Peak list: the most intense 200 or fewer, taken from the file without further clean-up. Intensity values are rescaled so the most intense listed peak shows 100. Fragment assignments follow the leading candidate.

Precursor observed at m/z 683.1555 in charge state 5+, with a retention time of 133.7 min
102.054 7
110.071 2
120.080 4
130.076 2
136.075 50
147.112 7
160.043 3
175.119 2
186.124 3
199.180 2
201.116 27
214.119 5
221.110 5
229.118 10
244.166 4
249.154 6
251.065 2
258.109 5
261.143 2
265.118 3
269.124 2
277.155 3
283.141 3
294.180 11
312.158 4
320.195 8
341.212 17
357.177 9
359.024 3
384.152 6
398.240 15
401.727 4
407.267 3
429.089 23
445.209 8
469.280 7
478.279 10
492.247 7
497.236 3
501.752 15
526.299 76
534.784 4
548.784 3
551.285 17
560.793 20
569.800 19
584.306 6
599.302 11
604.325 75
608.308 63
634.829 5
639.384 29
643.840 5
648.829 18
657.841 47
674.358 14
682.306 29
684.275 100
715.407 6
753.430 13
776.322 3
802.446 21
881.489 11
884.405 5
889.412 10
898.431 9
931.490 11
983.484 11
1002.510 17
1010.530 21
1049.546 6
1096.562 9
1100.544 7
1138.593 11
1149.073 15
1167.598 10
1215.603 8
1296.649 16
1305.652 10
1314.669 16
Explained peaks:
y1+	147.112
y2+	244.166
y4+	398.240
y5+	469.280
y6+	526.299
y7+	639.384
y7++	320.195
y8+	802.446
y8++	401.727
y9+	931.490
y21++	1049.546
b5+	776.322
b6+	889.412
b6++	445.209
b7++	501.752
b8++	551.285
b9+	1215.603
b9++	608.308
b10+	1314.669
b10++	657.841
b20++	1149.073
b23++	1305.652
b9-H2O++	599.302
a1+	102.054
internal-KG	186.124
internal-VN	214.119
internal-DI	229.118
internal-PGN	269.124
internal-YI	277.155
internal-GAGP	283.141
internal-PGND	384.152
internal-PGNDI	497.236
imm(H)	110.071
imm(Y)	136.075
Best hit: EWHHWLIVNVPGNDISKGDVLAEYIGAGPPK (confidence 0.99)
Mods: none; Elemental formula: C158H235N41O44; Calculated monoisotopic mass: 3410.7412 Da; Precursor mass error: -0.0 ppm; Bond coverage: 15 of 30; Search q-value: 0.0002; Residues the ladder does not order: E1-W5, P11-V20, L21-A22, G28-P29

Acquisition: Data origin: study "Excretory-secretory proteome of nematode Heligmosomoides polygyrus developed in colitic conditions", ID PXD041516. This sample is of Heligmosomoides polygyrus bakeri origin. Sample conditions: material: excretory-secretory products; time: L4 stage (6 days post infection). Digestion protease: trypsin. Mass spectrometer: LTQ Orbitrap Elite.